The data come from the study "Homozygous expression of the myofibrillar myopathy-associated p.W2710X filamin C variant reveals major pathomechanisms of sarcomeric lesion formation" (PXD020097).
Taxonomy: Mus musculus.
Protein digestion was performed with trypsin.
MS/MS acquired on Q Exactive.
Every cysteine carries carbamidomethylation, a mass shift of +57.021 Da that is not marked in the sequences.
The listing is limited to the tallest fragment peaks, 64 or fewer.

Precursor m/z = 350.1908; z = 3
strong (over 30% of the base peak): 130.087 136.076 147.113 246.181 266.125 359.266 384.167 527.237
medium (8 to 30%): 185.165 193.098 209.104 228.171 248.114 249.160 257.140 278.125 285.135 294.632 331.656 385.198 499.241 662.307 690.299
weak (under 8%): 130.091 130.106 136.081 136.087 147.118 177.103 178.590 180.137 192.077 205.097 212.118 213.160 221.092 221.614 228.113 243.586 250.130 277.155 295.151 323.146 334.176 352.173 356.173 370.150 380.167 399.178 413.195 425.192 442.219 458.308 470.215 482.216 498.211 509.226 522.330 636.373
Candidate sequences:
1. GAHFGGYLVK 99%
Modifications: none; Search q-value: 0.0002; Precursor neutral mass: 1047.551 Da
Assignments: [(130.087, "y1-NH3"), (136.076, "imm. Y"), (147.113, "y1"), (177.103, "internal FG-CO"), (180.137, "y3²⁺"), (185.165, "internal LV-CO"), (193.098, "internal GY-CO"), (205.097, "internal FG"), (209.104, "internal AH"), (213.160, "internal LV"), (221.092, "internal GY"), (228.171, "y2-H2O"), (246.181, "y2"), (248.114, "b3-H2O"), (249.160, "internal YL-CO"), (257.140, "internal HF-CO"), (266.125, "b3"), (277.155, "internal YL"), (285.135, "internal HF"), (334.176, "internal GYL"), (356.173, "internal AHF"), (359.266, "y3"), (385.198, "a4"), (399.178, "internal HFGG"), (413.195, "b4"), (442.219, "a5"), (470.215, "b5"), (499.241, "a6"), (509.226, "b6-H2O"), (522.330, "y4"), (527.237, "b6"), (636.373, "y6"), (662.307, "a7"), (690.299, "b7")]